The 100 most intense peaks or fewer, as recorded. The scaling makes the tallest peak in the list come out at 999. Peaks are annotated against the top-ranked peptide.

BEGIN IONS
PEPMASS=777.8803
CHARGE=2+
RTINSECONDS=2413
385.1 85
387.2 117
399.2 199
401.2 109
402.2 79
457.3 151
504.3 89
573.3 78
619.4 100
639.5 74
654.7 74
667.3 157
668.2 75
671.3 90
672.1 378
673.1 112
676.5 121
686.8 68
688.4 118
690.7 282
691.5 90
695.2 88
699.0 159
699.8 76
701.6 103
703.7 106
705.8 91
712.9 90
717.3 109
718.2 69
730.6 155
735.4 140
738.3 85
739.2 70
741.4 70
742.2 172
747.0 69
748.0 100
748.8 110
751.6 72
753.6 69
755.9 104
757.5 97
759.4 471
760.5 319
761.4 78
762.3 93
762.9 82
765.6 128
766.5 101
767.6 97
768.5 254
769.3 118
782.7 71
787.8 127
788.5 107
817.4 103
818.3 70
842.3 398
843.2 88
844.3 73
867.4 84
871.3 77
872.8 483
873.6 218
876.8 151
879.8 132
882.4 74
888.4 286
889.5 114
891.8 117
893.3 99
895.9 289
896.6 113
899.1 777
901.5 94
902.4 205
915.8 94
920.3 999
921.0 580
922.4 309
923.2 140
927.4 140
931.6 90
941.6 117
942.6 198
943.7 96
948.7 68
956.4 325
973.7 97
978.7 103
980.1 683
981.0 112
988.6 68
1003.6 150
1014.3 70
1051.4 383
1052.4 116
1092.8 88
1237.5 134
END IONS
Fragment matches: 1051.4 y9+, 888.4 y8+, 667.3 b5+, 1237.5 y10+, 688.4 y6+, 387.2 y3+, 1052.4 y9+ iso1, 889.5 y8+ iso1, 817.4 y7+, 619.4 y10++, 504.3 b4+, 738.3 b6+, 867.4 b7+, 573.3 y5+, 871.3 y8-NH3+, 668.2 b5+ iso1, 654.7 y11++, 818.3 y7+ iso1
Putative peptide: VFAWYAEDEGVLR - 0.90
Modifications: none
Molecular formula: C73H103N17O21
Theoretical neutral mass: 1553.7514 Da
Error: -3.5 ppm
Explained intensity: 14%
Backbone bonds with an ion: 8 of 12
Organism: Equus caballus
Observed mass: 1553.746 Da
Order not fixed by the main ion series: V1-F2, E9-G10, V11-R13

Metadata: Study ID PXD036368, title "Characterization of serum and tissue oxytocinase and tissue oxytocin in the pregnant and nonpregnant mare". Species: Equus caballus. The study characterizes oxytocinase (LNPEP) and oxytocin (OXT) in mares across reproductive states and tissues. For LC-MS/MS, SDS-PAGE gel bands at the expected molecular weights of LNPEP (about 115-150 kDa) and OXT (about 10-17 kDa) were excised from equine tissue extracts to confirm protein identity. enzyme=trypsin. Instrument for these spectra: Orbitrap Fusion. Fragment tolerance: 0.5 m/z.